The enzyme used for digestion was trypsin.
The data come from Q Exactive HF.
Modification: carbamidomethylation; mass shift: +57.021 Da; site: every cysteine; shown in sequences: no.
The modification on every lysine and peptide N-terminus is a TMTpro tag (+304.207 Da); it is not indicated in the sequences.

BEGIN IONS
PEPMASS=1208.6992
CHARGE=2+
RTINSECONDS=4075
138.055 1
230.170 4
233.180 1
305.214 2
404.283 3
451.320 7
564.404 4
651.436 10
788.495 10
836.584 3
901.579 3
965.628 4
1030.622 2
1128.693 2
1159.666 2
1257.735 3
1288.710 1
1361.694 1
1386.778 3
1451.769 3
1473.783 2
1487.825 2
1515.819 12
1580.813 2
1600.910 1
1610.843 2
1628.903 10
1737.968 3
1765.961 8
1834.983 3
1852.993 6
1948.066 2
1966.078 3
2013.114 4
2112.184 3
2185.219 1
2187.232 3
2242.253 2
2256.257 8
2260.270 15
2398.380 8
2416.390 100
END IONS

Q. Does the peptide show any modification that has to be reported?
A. Nope.

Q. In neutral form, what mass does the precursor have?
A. That works out to 2415.384 Da: (m/z − 1.00728) × 2.

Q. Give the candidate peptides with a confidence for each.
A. VKEYEEEIHSLK (secure)

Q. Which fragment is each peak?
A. whole tag (305.214), b1 (404.283), y1 (451.320), y2 (564.404), y3 (651.436), y4 (788.495), b2 (836.584), y5 (901.579), b3 (965.628), y6 (1030.622), b4 (1128.693), y7 (1159.666), b5 (1257.735), y8 (1288.710), b6 (1386.778), y9 (1451.769), a7 (1487.825), b7 (1515.819), y10 (1580.813), a8 (1600.910), b8 (1628.903), a9 (1737.968), b9 (1765.961), b10-H2O (1834.983), b10 (1852.993), b11-H2O (1948.066), b11 (1966.078), y11 (2013.114), prec (2416.390)

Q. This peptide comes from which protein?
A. Ras/Rap GTPase-activating protein SynGAP (Syngap1, Q9QUH6), residues 1195 to 1206.

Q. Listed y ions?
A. y1, y2, y3, y4, y5, y6, y7, y8, y9, y10 and y11.

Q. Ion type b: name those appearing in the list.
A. b1, b2, b3, b4, b5, b6, b7, b8, b9, b10 and b11.